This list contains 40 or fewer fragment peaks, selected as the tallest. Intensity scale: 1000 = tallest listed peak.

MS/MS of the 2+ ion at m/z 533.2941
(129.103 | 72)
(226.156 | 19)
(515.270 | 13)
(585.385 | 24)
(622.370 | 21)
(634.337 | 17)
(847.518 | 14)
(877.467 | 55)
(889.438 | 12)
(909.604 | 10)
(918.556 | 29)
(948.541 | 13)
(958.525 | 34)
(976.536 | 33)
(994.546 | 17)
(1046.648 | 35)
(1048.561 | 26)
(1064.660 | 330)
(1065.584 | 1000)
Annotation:
* 515.270 = b4
* 877.467 = b7
* 976.536 = b8
* 958.525 = b8-18
* 948.541 = a8
* 1065.584 = p
Proposed sequence: RRSDYAKVA
How sure: 0.90
Modifications: none
Formula: C45H76N16O14
Precursor mass error: +0.9 ppm
Cleavages seen: 3 of 8
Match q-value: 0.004
Species: Homo sapiens
Residues the ladder does not order: R1-D4, Y5-K7

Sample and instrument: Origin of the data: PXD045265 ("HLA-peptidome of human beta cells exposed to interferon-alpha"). The material is from Homo sapiens. The peptides went into the measurement without being digested by a protease. Note that the instrument was Q Exactive HF.